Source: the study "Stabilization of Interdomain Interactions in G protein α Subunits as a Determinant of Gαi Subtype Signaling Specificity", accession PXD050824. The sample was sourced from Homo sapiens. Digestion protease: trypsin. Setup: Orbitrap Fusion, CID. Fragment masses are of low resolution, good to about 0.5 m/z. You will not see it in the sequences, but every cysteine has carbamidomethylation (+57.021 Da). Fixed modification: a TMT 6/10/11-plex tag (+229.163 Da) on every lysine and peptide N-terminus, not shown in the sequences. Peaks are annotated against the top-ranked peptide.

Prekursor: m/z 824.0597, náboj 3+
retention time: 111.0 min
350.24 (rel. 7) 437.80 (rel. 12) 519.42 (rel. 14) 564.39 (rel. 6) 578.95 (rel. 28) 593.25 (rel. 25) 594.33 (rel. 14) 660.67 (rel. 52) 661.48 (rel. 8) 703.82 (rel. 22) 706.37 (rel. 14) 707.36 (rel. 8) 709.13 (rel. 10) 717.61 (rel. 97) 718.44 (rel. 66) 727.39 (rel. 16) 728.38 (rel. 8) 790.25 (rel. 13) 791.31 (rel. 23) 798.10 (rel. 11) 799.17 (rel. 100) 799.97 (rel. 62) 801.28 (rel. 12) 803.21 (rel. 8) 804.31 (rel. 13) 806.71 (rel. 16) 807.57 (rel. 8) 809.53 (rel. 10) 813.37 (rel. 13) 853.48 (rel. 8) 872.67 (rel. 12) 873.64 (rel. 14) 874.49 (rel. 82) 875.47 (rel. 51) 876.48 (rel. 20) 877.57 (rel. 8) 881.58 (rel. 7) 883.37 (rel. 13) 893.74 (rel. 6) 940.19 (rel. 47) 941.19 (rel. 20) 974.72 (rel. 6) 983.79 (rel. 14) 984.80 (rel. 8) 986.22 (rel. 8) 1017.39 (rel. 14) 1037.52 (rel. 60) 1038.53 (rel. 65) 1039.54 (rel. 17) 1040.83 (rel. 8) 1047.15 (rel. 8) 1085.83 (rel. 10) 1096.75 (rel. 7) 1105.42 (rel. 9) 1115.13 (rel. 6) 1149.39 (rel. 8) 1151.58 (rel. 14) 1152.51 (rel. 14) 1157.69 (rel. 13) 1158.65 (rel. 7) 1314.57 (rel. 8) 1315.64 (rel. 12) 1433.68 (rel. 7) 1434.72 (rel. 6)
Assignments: 593.25: y5; 706.37: y6 +I; 853.48: y7 +F; 1037.52: y9 +PS; 519.42: y9 2+; 1151.58: y10 +N; 1314.57: y11 +Y; 799.17: y14 2+ +PGQ; 872.67: y15 2+ +F; 727.39: b4; 874.49: b5 +F; 437.80: b5 2+; 578.95: b8 2+ +PGQ; 660.67: b9 2+ +Y; 1433.68: b10 +N; 717.61: b10 2+; 809.53: b12 2+ +PS; 883.37: b13 2+ +F; 1040.83: b16 2+ +ISD; 1105.42: b17 2+ +E; 707.36: y6 iso1; 728.38: b4 iso1; 875.47: b5 iso1; 1434.72: b10 iso1
Best candidate: HSCIFPGQYNPSFISDESR [99%]
PTMs: only the fixed ones; Molecular formula: C106[13C]4H161N28[15N]O34S; Precursor error: -0.5 ppm; Share of listed intensity explained: 50%; Cleavages seen: 10 of 18; Protein match: Protein HEG homolog 1 (HEG1, Q9ULI3); Organism: Homo sapiens; Measured neutral mass: 2469.157 Da